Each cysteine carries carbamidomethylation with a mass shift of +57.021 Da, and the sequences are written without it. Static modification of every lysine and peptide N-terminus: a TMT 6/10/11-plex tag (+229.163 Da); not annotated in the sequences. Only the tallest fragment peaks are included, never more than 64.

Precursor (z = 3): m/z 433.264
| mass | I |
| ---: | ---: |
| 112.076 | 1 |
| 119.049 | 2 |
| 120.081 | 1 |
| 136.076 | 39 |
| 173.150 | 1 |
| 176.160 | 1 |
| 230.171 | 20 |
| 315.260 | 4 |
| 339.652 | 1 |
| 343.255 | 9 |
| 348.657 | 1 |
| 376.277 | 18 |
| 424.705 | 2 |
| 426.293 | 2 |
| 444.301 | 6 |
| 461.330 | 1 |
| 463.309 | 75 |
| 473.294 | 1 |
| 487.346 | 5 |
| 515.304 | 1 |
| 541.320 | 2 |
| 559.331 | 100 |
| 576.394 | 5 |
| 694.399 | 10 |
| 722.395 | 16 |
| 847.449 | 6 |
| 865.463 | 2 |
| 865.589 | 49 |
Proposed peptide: LTDYISK, probability 99%
Elemental formula: C54[13C]8H102N10[15N]2O17
Explained intensity: 80%
Source protein: PRA1 family protein 3 (ARL6IP5, O75915)
Residues: 179-185
Species: Homo sapiens
Order not fixed by the main ion series: none
Annotation: {"immonium Y": 136.076, "intact tag": 230.171, "a1": 315.260, "b1": 343.255, "y1": 376.277, "b2-H2O": 426.293, "b2": 444.301, "y2": 463.309, "b3-H2O": 541.320, "b3": 559.331, "y3": 576.394, "a4": 694.399, "b4": 722.395}

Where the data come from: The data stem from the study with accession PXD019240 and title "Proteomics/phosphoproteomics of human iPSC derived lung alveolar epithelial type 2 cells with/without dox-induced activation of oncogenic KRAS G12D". The biological source of the sample is Homo sapiens. The sample: strain: iPSC line with NKX2-1 GFP and SFTPC tdTomato reporters; material: iPSC-derived alveolar epithelial type 2 cells; genotype: doxycycline-inducible KRAS G12D in AAVS1; extract: whole proteome; tmt mix: doxycycline vs vehicle. Digested with trypsin. These spectra were measured on Q Exactive HF-X. Multiply charged fragments may be listed at their singly charged m/z, since the data were charge-deconvoluted.